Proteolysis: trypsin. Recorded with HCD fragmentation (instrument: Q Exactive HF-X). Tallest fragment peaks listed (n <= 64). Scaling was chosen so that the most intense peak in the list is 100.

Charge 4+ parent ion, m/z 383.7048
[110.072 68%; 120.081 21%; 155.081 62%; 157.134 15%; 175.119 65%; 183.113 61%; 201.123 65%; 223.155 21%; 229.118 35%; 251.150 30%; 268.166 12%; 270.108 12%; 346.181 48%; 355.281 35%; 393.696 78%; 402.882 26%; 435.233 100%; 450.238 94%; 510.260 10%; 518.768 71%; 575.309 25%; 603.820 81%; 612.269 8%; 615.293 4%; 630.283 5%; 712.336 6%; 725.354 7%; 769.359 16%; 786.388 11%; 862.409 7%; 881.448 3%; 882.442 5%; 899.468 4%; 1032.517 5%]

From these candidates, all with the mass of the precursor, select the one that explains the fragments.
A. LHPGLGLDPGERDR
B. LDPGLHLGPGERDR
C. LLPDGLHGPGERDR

B; LDPGLHLGPGERDR.

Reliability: high
Annotation: 110.072 immonium H | 155.081 internal-PG | 175.119 y1+ | 201.123 a2+ | 223.155 internal-LH-CO | 229.118 b2+ | 251.150 internal-LH | 268.166 internal-PGL | 270.108 internal-DPG | 346.181 y9+++ | 393.696 y7++ | 402.882 y11+++ | 435.233 y12+++ | 450.238 y8++ | 518.768 y9++ | 575.309 y10++ | 603.820 y11++ | 712.336 y6-NH3+ | 769.359 y7-NH3+ | 786.388 y7+ | 882.442 y8-NH3+ | 899.468 y8+